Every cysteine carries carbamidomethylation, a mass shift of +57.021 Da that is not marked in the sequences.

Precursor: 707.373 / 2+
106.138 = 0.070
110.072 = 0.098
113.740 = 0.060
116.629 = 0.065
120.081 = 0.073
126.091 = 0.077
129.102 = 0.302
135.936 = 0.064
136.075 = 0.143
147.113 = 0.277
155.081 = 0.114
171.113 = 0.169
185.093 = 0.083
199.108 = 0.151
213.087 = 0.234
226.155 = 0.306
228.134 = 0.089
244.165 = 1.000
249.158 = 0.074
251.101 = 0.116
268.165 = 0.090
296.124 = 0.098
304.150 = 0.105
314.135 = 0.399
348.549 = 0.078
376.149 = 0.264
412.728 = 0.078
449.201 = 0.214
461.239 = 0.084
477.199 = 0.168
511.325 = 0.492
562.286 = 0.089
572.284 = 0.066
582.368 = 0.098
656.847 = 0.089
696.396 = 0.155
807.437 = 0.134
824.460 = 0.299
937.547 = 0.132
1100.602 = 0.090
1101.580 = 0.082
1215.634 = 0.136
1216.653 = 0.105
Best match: TPDYIQNAPGLPK (firm)
PTMs: none
Chemical formula: C64H100N16O20
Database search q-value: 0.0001
Protein match: Acetyl-coenzyme A synthetase, cytoplasmic (ACSS2, Q9NR19)
Protein positions: 644-656
Order taken from the database: P9-L11
Peak labels: 129.102 y1-H2O; 136.075 imm(Y); 147.113 y1; 155.081 internal PG; 171.113 a2; 185.093 internal PD-CO; 199.108 b2; 213.087 internal PD; 226.155 y2-H2O; 244.165 y2; 268.165 internal PGL; 296.124 b3-H2O; 314.135 b3; 376.149 internal PDY; 412.728 y8^2; 449.201 a4; 477.199 b4; 511.325 y5; 582.368 y6; 656.847 y12^2; 696.396 y7; 807.437 y8-NH3; 824.460 y8; 937.547 y9; 1100.602 y10; 1215.634 y11

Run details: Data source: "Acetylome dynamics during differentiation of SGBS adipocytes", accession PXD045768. The sample material stems from Homo sapiens. Recorded for this sample: strain: SGBS; material: differentiating adipocytes (cells); treatment: adipogenic differentiation; extract: acetyl-lysine immunoaffinity enriched peptides. Proteins were digested with trypsin. MS instrument: Q Exactive HF.